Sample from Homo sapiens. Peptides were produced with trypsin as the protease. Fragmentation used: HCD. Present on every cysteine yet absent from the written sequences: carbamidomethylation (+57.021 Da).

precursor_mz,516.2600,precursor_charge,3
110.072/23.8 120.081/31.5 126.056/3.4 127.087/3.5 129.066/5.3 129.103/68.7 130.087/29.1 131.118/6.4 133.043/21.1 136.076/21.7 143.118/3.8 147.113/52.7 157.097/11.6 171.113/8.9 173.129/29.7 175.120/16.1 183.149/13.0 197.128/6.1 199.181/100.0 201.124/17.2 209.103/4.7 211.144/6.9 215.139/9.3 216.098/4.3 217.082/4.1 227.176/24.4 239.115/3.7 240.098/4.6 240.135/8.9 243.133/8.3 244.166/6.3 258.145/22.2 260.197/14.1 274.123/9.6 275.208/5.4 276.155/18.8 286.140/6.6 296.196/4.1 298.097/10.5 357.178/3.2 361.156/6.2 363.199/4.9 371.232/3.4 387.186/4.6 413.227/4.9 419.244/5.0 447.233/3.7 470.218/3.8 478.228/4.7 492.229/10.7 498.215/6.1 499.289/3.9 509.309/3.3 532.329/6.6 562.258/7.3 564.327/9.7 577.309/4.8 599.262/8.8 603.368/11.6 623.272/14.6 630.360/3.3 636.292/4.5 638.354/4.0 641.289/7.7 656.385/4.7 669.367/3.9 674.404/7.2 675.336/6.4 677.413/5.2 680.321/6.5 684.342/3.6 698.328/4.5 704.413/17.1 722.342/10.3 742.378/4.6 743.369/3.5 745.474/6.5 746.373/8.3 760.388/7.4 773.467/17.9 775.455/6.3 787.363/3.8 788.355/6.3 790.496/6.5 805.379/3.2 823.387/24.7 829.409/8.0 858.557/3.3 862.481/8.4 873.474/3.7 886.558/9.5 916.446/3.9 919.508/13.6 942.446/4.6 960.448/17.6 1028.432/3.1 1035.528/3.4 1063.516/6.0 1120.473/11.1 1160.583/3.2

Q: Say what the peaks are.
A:
  199.18 a2
  129.10 y1-H2O
  147.11 y1
  130.09 y1-NH3
  823.39 y7
  227.18 b2
  110.07 imm H
  258.15 y2-H2O
  133.04 imm C(cam)
  276.16 y2
  960.45 y8
  623.27 y5
  1120.47 y9
  492.23 y4
  722.34 y6
  361.16 int SLC
  498.22 int SLCH
  942.45 y8-H2O
  387.19 y3-H2O
  296.20 b3-H2O
  805.38 y7-H2O

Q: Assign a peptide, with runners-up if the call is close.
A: LLSLCHTVMSEEK (99%)

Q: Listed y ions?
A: y1, y2, y4, y5, y6, y7, y8 and y9.